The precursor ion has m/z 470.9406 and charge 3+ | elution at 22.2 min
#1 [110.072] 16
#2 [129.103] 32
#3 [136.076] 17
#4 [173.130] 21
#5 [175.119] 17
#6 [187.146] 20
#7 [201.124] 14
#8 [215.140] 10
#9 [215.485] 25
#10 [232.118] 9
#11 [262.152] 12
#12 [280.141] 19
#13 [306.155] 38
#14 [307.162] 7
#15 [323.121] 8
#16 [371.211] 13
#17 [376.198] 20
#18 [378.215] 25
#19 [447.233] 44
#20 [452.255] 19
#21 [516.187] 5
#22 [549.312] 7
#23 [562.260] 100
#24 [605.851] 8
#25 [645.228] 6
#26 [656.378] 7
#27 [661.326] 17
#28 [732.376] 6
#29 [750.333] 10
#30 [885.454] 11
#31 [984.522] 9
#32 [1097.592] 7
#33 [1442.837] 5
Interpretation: VTILVNKNTGHSK, 99%
Modified residues: none
Molecular formula: C61H107N19O19
Error: +0.6 ppm
Bonds covered: 6 of 12
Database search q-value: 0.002
From protein: Polyadenylate-binding protein 2, putative (PF3D7_0923900, Q8I2R8)
Location: 100-112
Neutral mass: 1409.800 Da
Residues the ladder does not order: N6-G10, H11-K13
What each peak is:
* 110.072 = immonium H
* 129.103 = y1-H2O+
* 173.130 = a2+
* 201.124 = b2+
* 371.211 = y3+
* 549.312 = y10++
* 605.851 = y11++
* 656.378 = y12++
* 885.454 = y8+
* 984.522 = y9+
* 1097.592 = y10+

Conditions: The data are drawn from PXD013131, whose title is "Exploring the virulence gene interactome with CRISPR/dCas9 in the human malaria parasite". The sample comes from Plasmodium falciparum 3D7. The sample: strain: 3D7. Peptides were produced with trypsin as the protease. The peptide ions were fragmented by HCD; the mass spectrometer was Q Exactive HF-X.